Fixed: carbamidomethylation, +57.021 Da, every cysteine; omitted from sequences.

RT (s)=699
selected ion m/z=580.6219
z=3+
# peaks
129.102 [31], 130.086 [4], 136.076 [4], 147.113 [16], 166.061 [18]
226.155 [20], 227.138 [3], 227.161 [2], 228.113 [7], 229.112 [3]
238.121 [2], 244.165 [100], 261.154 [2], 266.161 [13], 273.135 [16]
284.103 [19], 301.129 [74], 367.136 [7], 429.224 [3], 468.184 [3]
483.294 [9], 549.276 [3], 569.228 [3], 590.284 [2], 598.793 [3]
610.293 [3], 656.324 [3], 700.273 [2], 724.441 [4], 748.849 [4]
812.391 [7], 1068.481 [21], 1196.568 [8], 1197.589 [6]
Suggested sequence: YHKPTGLMTTHNDPK - 0.90
Theoretical neutral mass: 1738.8461 Da; Precursor mass error: -1.3 ppm; Matched intensity: 77%; Bond coverage: 6 of 14; Species: Caulobacter vibrioides; Measured neutral mass: 1738.844 Da; Residues whose order the peaks leave open: Y1-H2, P4-M8, H11-D13
Matched peaks: 147.113 [y1], 244.165 [y2], 610.293 [y5], 812.391 [y7], 656.324 [y12^2], 301.129 [b2], 429.224 [b3], 748.849 [b13^2], 129.102 [y1-H2O], 130.086 [y1-NH3], 226.155 [y2-H2O], 227.138 [y2-NH3], 228.113 [y4-H2O^2], 1196.568 [y11-H2O], 598.793 [y11-H2O^2], 273.135 [a2], 266.161 [internal HK], 367.136 [internal HND], 468.184 [internal THND], 136.076 [immonium Y]

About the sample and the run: This one is from Caulobacter vibrioides. The study maps protein interaction partners of the cell-division regulator DipM and its autolysin targets in Caulobacter crescentus by crosslinking co-immunoprecipitation and mass spectrometry. These runs belong to the SdpA-FLAG bait experiment, in which the FLAG-tagged lytic transglycosylase SdpA is compared with an untagged SdpA control strain. Sample conditions: strain: NA1000 derivative; material: cells; extract: anti-FLAG co-immunoprecipitation after formaldehyde crosslinking. The protease here was trypsin. Acquisition: HCD on Q Exactive Plus.